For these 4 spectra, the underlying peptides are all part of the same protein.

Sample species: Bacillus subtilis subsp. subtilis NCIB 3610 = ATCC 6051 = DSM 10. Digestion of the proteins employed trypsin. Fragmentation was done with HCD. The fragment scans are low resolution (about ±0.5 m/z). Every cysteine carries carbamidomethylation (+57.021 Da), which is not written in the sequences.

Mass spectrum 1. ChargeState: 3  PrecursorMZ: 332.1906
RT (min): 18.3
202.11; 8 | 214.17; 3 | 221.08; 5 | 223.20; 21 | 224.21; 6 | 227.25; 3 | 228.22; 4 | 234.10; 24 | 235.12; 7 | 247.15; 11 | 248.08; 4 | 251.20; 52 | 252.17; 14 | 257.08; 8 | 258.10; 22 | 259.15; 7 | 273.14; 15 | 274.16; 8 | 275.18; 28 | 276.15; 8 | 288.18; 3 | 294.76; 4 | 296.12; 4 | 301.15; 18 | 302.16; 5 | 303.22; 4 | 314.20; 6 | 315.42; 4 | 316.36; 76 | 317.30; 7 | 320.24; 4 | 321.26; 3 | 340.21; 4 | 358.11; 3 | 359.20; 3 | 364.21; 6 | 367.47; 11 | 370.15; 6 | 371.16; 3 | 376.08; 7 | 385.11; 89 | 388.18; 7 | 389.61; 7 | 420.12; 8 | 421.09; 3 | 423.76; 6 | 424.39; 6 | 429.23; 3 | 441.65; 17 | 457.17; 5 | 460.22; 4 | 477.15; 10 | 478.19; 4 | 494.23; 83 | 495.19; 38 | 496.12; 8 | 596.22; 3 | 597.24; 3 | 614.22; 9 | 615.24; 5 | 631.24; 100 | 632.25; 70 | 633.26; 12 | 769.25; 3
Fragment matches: 227.25 = b2, 251.20 = b4(2+), 316.36 = y5(2+), 364.21 = b3, 385.11 = y6(2+), 441.65 = y7(2+), 477.15 = y4-NH3, 494.23 = y4, 614.22 = y5-NH3, 631.24 = y5
Best hit: LLHHYGVR (fairly confident, 95%)

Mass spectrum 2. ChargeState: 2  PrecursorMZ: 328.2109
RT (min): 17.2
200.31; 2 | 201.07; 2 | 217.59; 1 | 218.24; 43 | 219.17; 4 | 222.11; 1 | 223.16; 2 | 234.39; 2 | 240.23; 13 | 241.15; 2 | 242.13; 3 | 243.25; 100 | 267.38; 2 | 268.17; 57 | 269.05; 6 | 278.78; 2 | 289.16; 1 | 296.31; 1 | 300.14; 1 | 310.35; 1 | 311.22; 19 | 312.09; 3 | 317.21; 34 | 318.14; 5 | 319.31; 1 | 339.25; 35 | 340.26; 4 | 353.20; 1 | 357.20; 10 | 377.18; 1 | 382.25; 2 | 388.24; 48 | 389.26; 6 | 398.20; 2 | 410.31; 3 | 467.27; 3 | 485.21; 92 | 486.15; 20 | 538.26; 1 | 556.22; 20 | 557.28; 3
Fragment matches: 218.24 = y2, 240.23 = a3, 243.25 = y5(2+), 268.17 = b3, 311.22 = a4, 317.21 = y3, 339.25 = b4, 388.24 = y4, 389.26 = y4 iso1, 410.31 = a5, 467.27 = y5-H2O, 485.21 = y5, 486.15 = y5 iso1, 556.22 = y6, 557.28 = y6 iso1
Best hit: VAPAVAK (confident, 98%)

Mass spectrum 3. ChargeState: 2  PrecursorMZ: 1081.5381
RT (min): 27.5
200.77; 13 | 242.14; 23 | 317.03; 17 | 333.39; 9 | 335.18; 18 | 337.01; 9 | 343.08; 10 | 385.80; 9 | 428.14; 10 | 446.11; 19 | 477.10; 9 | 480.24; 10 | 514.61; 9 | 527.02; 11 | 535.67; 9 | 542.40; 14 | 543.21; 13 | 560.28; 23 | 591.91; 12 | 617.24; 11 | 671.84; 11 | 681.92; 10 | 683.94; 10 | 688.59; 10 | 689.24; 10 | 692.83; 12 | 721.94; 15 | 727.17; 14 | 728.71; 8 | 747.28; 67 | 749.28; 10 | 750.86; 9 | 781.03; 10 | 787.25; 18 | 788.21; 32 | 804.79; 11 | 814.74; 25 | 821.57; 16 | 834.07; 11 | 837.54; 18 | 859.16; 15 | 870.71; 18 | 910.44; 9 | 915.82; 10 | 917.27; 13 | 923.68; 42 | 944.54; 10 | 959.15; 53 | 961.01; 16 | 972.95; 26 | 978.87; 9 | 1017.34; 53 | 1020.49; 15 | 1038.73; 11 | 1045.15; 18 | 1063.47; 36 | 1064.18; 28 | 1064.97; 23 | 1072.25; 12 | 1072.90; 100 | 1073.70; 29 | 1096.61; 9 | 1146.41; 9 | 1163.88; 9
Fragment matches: 242.14 = b3, 317.03 = y3, 428.14 = y4-H2O, 446.11 = y4, 560.28 = y5, 747.28 = b7, 787.25 = y7, 923.68 = b17(2+), 961.01 = y17(2+), 1017.34 = y18(2+), 1072.90 = precursor-H2O(2+), 1146.41 = b11
Best hit: GAIYEGRPNGMNDVKNEVAK (confident, 99%)

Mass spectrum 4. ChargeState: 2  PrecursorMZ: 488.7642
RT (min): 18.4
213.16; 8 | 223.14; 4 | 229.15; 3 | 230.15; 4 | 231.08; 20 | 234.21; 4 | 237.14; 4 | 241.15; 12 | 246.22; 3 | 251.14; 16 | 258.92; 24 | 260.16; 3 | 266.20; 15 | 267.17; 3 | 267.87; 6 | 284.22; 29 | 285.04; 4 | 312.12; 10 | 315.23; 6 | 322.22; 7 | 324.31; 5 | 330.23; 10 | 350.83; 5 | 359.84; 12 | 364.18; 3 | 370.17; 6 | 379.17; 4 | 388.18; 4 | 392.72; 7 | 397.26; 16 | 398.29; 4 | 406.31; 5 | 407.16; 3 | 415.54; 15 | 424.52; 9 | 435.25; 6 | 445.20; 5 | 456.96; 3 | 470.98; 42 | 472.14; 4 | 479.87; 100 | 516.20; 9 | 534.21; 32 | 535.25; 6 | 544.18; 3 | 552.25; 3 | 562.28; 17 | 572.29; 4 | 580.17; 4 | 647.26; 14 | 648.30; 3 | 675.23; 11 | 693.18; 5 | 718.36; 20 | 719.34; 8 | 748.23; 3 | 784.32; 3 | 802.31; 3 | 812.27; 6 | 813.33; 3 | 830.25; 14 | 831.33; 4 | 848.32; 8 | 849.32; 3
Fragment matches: 231.08 = a2, 241.15 = b2-H2O, 258.92 = b2, 266.20 = y2-H2O, 284.22 = y2, 312.12 = b3-H2O, 330.23 = b3, 359.84 = y6(2+), 379.17 = y3-H2O, 397.26 = y3, 398.29 = y3 iso1, 479.87 = precursor-H2O(2+), 534.21 = y4, 535.25 = y4 iso1, 562.28 = b5-H2O, 580.17 = b5, 647.26 = y5, 648.30 = y5 iso1, 675.23 = b6-H2O, 693.18 = b6, 718.36 = y6, 719.34 = y6 iso1, 812.27 = b7-H2O, 813.33 = b7-H2O iso1, 830.25 = b7, 831.33 = b7 iso1
Best hit: EEALHLHK (confident, 99%)

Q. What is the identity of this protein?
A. Bifunctional malic/malolactic enzyme (ytsJ, O34962).

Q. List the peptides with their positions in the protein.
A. EEALHLHK (5-12), LLHHYGVR (202-209), GAIYEGRPNGMNDVKNEVAK (218-237), VAPAVAK (371-377).

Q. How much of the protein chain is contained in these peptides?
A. Out of 410 residues, 43; that is 10%.